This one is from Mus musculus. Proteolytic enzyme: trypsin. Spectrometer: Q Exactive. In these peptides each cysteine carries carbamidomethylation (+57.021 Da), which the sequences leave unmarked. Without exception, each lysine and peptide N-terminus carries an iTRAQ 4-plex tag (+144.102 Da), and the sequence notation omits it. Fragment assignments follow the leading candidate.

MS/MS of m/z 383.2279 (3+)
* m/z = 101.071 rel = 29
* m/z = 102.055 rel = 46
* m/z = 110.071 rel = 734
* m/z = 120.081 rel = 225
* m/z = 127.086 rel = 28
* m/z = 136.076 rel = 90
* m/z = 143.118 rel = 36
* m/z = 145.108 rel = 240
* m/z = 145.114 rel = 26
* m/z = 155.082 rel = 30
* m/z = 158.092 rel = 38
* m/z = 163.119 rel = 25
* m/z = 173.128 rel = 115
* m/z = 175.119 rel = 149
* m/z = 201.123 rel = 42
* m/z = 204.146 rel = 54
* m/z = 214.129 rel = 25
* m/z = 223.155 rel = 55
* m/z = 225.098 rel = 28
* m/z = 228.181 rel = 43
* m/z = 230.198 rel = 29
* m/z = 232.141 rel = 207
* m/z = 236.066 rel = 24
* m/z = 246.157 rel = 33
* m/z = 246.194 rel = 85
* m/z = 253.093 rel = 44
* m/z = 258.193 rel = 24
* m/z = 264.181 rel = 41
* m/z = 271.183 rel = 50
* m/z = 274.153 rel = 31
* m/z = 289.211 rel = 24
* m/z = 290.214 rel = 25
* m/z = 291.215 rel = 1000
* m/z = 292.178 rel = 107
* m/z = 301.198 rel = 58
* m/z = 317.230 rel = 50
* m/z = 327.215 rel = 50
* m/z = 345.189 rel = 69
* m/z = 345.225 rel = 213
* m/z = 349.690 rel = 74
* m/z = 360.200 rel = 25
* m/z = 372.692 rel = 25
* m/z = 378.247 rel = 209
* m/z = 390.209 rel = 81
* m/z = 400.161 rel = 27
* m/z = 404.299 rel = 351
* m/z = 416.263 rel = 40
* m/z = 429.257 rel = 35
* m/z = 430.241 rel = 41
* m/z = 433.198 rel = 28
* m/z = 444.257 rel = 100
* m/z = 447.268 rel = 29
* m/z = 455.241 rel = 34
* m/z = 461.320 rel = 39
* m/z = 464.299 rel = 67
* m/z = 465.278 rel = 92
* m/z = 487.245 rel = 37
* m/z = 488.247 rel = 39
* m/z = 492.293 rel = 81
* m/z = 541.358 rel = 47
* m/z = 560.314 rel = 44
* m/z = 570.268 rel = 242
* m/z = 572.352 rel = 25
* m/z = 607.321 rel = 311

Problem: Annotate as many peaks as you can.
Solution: y1 at 291.215, y2 at 404.299, y3 at 541.358, y3^2 at 271.183, b1 at 232.141, b2 at 345.225, b3 at 492.293, b4 at 607.321, b5^2 at 372.692, b2-18 at 327.215, a1 at 204.146, a2 at 317.230, a3 at 464.299, DH-28 internal at 225.098, DH internal at 253.093, FDH internal at 400.161, Imm-H at 110.071, Imm-F at 120.081, cleaved tag at 145.108

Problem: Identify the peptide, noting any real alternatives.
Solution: SIFDHIK
Probability: 0.99
Other contenders: none close

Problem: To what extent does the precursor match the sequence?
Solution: Compared with the calculated m/z (383.2286), the error amounts to -1.9 ppm.